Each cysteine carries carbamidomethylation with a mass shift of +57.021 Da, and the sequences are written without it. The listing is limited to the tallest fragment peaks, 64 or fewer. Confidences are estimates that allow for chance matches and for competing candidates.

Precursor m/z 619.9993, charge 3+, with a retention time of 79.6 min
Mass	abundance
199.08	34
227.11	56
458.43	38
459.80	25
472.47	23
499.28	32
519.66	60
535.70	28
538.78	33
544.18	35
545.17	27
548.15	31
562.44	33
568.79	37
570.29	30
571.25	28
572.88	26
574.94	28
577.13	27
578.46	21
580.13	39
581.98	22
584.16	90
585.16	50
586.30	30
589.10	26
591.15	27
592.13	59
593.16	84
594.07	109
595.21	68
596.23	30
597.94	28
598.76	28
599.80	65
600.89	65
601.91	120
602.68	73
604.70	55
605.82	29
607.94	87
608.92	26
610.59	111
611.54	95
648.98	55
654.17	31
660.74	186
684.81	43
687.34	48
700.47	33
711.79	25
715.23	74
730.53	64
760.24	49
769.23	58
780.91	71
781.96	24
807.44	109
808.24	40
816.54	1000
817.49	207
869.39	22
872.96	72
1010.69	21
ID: IIATYIWIDGTGEHLR - firm, 99%
PTMs: none | Formula: C86H132N22O24 | Bond coverage: 6 of 15 | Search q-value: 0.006 | From protein: Glutamine synthetase (PMACD_LOCUS744, A0A821LJK3)
Fragment assignments: 769.23 y7; 499.28 y9²⁺; 648.98 y11²⁺; 780.91 y13²⁺; 816.54 y14²⁺; 872.96 y15²⁺; 227.11 b2; 593.16 y5-H2O; 807.44 y14-H2O²⁺

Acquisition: The material is from Pieris rapae rapae. Enzyme: trypsin. Fragment spectra were generated by CID and measured on Orbitrap Fusion Lumos. Fragment m/z values are accurate only to about 0.5.